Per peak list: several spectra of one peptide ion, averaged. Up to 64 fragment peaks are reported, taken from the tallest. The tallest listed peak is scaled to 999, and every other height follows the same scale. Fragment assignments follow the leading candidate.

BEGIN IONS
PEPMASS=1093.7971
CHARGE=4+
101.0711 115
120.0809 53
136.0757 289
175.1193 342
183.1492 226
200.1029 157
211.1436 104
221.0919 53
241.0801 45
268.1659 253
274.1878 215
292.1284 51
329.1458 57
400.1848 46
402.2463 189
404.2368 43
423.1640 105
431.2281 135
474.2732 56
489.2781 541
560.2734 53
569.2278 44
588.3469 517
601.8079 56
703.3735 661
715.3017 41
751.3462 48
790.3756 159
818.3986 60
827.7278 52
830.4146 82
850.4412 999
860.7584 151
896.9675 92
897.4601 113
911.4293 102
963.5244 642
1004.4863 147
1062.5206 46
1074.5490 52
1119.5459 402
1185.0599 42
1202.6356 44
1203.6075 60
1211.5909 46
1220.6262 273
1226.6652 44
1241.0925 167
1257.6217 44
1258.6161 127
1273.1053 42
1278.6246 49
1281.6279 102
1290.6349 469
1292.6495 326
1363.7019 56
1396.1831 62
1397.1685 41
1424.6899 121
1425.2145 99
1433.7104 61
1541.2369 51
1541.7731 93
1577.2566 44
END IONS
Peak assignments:
- 175.1193: y_1
- 274.1878: y_2
- 402.2463: y_3
- 489.2781: y_4
- 588.3469: y_5
- 703.3735: y_6
- 850.4412: y_7
- 963.5244: y_8
- 1220.6262: y_10
- 896.9675: y_16(2+)
- 715.3017: b_8
- 1241.0925: b_24(2+)
- 827.7278: b_24(3+)
- 1290.6349: b_25(2+)
- 860.7584: b_25(3+)
- 1074.5490: y_9-18
- 1203.6075: y_10-17
- 601.8079: y_10-18(2+)
- 569.2278: b_7-18
- 911.4293: b_10-18
- 1281.6279: b_25-18(2+)
- 183.1492: int. PI-28
- 200.1029: int. AQ
- 211.1436: int. PI
- 221.0919: int. GY
- 268.1659: int. PIG
- 292.1284: int. GYA
- 329.1458: int. AQE
- 400.1848: int. AAQE
- 431.2281: int. PIGY
- 101.0711: imm Q
- 120.0809: imm F
- 136.0757: imm Y
- 897.4601: y_16(2+)+i
Match: GTGGGQEQTITSTWTTLAHHGM[Oxidation]VIVPIGYAAQELFDVSQVR (85%) or something unlisted (15%)
Modifications: oxidation on M22 | Chemical formula: C192H299N53O62S | Calculated monoisotopic mass: 4371.1594 Da | Protein match: NAD(P)H dehydrogenase (quinone) (wrbA, P0A8G6) | Residues the ladder does not order: G1-Q8, T9-I24, P26-A31, Q32-E33

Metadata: Organism(s): Escherichia coli. Peptides were fragmented with HCD.